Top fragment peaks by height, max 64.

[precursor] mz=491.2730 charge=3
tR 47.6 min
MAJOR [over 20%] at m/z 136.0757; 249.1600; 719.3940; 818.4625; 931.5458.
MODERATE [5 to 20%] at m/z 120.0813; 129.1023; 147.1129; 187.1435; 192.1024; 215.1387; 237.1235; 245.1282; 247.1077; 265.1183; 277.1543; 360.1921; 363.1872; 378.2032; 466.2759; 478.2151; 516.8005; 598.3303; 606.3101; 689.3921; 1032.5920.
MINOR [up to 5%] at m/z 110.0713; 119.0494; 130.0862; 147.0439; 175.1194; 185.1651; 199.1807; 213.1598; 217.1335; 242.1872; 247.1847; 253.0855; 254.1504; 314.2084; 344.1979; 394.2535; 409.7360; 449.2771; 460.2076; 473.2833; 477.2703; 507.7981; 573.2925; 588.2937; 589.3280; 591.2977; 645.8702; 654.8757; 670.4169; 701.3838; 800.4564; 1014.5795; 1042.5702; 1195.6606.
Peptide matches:
* YLYTLVLKDSEK - near certain
Modifications: none; Calculated mass: 1470.7970 Da; Mass error: +0.1 ppm; Bonds covered: 10 of 11; Protein: 60S ribosomal protein L38 (SMACR_03089, A0A8S8ZGZ8); Location: 43-54; Order taken from the database: S10-E11
Fragment ions: 129.1023 -> y1-H2O, 130.0862 -> y1-NH3, 136.0757 -> imm(Y), 147.1129 -> y1, 185.1651 -> internal LV-CO, 187.1435 -> internal TL-CO, 213.1598 -> internal LV, 215.1387 -> internal TL, 237.1235 -> internal YT-CO, 242.1872 -> internal LK, 247.1077 -> internal YT-H2O, 249.1600 -> a2, 265.1183 -> internal YT, 277.1543 -> b2, 314.2084 -> internal TLV, 360.1921 -> internal LYT-H2O, 363.1872 -> y3, 378.2032 -> internal LYT, 409.7360 -> y7++, 460.2076 -> y4-H2O, 466.2759 -> y8++, 477.2703 -> internal YTLV, 478.2151 -> y4, 507.7981 -> y9-H2O++, 516.8005 -> y9++, 588.2937 -> y5-H2O, 589.3280 -> y10-H2O++, 598.3303 -> y10++, 606.3101 -> y5, 645.8702 -> y11-H2O++, 654.8757 -> y11++, 701.3838 -> y6-H2O, 719.3940 -> y6, 800.4564 -> y7-H2O, 818.4625 -> y7, 931.5458 -> y8, 1014.5795 -> y9-H2O, 1032.5920 -> y9, 1195.6606 -> y10

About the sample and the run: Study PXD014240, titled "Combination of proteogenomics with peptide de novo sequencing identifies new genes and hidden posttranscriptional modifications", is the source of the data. The sample derives from Sordaria macrospora. Experimental condition: strain: R19027 (wild type); genotype: wild type; genome: PRJNA391581; material: mycelium; time: 7 days; medium: BMM liquid medium; method: trypsin digestion, pH 8. Proteins were proteolysed with trypsin.